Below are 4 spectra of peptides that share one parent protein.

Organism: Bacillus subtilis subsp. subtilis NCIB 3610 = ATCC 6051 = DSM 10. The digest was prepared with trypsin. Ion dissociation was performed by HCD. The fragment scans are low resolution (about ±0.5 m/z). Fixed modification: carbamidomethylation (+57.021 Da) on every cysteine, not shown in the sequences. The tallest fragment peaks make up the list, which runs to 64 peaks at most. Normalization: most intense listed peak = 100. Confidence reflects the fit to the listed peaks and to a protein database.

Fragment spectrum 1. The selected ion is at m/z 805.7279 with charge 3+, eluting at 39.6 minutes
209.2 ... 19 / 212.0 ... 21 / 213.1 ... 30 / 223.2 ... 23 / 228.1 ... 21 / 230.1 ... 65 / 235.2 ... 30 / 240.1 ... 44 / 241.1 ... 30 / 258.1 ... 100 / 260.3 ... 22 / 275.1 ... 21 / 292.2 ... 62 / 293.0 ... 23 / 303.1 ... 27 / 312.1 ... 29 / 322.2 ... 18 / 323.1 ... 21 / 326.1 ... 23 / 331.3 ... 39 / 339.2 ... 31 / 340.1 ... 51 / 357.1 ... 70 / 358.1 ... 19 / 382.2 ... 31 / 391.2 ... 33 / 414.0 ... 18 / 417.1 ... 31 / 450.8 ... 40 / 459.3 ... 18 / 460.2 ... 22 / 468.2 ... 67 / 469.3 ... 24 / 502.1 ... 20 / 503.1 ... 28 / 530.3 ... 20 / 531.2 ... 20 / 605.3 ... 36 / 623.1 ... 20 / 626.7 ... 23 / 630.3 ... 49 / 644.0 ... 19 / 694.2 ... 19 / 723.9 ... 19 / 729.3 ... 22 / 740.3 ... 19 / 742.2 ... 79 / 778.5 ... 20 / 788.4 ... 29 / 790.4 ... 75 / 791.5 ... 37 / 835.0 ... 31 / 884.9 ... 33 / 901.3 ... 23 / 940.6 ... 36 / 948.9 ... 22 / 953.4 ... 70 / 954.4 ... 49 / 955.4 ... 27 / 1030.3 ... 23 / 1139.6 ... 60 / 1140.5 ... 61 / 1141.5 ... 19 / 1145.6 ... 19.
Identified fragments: {"331.3": "y3+ +ALK", "468.2": "y4+ +H", "605.3": "y5+ +H", "303.1": "y5++", "790.4": "y7+ +GQ", "953.4": "y8+ +Y", "1139.6": "y9+ +W", "626.7": "y10++ +L", "835.0": "y14++", "884.9": "y15++ +V", "948.9": "y16++ +Q", "1030.3": "y17++ +Y", "258.1": "b2+ +QE", "357.1": "b3+ +V", "339.2": "b3-H2O+", "340.1": "b3-NH3+", "502.1": "b4-H2O+", "503.1": "b4-NH3+", "729.3": "b6-H2O+", "901.3": "b8-NH3+", "230.1": "a2+", "358.1": "b3+ M+1", "469.3": "y4+ M+1", "791.5": "y7+ M+1", "954.4": "y8+ M+1"}
Call: QEVYQVNGMNLWYGQHHALK
Confidence: high
Other contenders: nothing close

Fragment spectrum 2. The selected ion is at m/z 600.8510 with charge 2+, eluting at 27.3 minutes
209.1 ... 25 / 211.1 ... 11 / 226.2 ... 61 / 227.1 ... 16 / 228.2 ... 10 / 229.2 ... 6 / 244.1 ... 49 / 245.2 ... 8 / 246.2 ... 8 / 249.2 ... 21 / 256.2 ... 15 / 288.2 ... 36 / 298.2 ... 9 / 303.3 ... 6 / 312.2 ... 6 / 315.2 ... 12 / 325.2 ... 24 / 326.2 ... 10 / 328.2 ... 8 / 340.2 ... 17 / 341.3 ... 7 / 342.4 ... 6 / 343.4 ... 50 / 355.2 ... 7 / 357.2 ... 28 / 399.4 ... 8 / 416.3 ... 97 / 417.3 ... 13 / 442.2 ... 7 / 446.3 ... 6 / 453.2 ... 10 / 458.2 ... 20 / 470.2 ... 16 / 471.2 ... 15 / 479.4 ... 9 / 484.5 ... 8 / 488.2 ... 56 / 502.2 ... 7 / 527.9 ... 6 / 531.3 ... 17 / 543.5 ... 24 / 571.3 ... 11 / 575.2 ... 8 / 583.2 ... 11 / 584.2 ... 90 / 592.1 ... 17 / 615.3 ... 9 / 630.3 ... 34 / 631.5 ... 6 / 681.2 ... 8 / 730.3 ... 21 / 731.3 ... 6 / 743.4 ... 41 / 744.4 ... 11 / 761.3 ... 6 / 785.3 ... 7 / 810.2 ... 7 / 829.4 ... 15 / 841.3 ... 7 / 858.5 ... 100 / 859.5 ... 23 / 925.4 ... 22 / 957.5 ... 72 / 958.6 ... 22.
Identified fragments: {"303.3": "y2+ +RK", "416.3": "y3+ +L", "531.3": "y4+ +D", "630.3": "y5+ +V", "743.4": "y6+ +I", "858.5": "y7+ +D", "957.5": "y8+ +V", "479.4": "y8++", "543.5": "y9++ +K", "244.1": "b2+ +DK", "458.2": "b4+ +VD", "571.3": "b5+ +I", "785.3": "b7+ +VD", "325.2": "b3-H2O+", "315.2": "a3+", "592.1": "prec-H2O++", "417.3": "y3+ M+1", "631.5": "y5+ M+1", "744.4": "y6+ M+1", "859.5": "y7+ M+1", "958.6": "y8+ M+1"}
Call: DKVDIVDLRK
Confidence: high
Other contenders: nothing close

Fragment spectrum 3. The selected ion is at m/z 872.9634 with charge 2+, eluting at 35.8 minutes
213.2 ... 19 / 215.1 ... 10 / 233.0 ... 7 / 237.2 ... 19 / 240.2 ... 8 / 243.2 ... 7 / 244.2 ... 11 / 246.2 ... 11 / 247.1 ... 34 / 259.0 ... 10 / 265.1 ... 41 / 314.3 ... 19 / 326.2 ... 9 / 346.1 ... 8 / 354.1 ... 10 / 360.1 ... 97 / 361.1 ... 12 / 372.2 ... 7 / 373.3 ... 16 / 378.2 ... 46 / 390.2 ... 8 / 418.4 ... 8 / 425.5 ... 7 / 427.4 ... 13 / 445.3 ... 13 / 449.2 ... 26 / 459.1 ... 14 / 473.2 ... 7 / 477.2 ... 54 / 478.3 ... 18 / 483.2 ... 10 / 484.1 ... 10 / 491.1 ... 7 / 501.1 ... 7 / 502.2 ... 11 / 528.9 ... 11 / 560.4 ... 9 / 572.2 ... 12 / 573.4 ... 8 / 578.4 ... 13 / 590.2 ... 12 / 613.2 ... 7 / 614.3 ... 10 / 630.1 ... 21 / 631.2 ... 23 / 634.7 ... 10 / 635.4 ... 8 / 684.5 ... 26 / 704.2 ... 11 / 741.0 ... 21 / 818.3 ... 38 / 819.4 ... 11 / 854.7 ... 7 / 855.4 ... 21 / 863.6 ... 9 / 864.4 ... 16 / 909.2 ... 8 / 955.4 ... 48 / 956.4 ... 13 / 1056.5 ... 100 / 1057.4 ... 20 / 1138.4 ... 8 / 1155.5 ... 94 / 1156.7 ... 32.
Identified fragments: {"246.2": "y2+ +AR", "445.3": "y4+ +QA", "704.2": "y6+ +MQ", "818.3": "y7+ +N", "955.4": "y8+ +H", "1056.5": "y9+ +T", "528.9": "y9++", "1155.5": "y10+ +V", "578.4": "y10++", "634.7": "y11++ +I", "684.5": "y12++ +V", "741.0": "y13++ +I", "265.1": "b2+ +YT", "378.2": "b3+ +I", "477.2": "b4+ +V", "590.2": "b5+ +I", "247.1": "b2-H2O+", "360.1": "b3-H2O+", "459.1": "b4-H2O+", "237.2": "a2+", "449.2": "a4+", "361.1": "b3-H2O+ M+1", "478.3": "b4+ M+1", "819.4": "y7+ M+1", "956.4": "y8+ M+1", "1057.4": "y9+ M+1"}
Call: YTIVIVTHNMQQAAR
Confidence: high
Other contenders: nothing close

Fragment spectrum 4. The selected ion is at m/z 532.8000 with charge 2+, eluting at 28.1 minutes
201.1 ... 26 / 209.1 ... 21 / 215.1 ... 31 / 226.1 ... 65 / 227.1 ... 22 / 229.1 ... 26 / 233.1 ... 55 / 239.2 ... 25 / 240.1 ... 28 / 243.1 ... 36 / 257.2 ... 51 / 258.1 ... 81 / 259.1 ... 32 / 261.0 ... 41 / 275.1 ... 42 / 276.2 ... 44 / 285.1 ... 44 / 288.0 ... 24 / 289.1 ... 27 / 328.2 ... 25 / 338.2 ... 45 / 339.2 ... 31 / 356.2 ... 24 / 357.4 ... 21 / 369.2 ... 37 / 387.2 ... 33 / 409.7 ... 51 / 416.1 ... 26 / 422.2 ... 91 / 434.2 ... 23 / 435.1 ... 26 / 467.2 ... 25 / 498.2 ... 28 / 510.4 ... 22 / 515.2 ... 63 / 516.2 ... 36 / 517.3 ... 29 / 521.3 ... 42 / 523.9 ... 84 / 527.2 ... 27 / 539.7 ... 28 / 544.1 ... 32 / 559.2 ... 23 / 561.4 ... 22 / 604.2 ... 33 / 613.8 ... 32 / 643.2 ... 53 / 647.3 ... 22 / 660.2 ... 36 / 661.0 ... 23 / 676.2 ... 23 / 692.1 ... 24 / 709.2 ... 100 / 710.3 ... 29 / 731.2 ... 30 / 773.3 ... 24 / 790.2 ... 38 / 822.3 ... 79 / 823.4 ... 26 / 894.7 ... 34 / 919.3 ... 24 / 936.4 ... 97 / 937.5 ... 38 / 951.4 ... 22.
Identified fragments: {"275.1": "y2+ +QK", "422.2": "y3+ +F", "521.3": "y4+ +V", "261.0": "y4++", "709.2": "y6+ +GM", "822.3": "y7+ +I", "936.4": "y8+ +N", "243.1": "b2+ +KN", "356.2": "b3+ +I", "544.1": "b5+ +GM", "643.2": "b6+ +V", "790.2": "b7+ +F", "338.2": "b3-H2O+", "527.2": "b5-NH3+", "773.3": "b7-NH3+", "215.1": "a2+", "328.2": "a3+", "523.9": "prec-H2O++", "710.3": "y6+ M+1", "823.4": "y7+ M+1", "937.5": "y8+ M+1"}
Call: KNIGMVFQK
Confidence: high
Other contenders: nothing close

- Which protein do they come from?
  Phosphate import ATP-binding protein PstB 1 (pstB1, P46342).

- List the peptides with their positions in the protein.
  QEVYQVNGMNLWYGQHHALK (11-30), DKVDIVDLRK (85-94), KNIGMVFQK (94-102), YTIVIVTHNMQQAAR (206-220).

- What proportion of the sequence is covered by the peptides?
  They account for 53 of the protein's 260 residues (20%).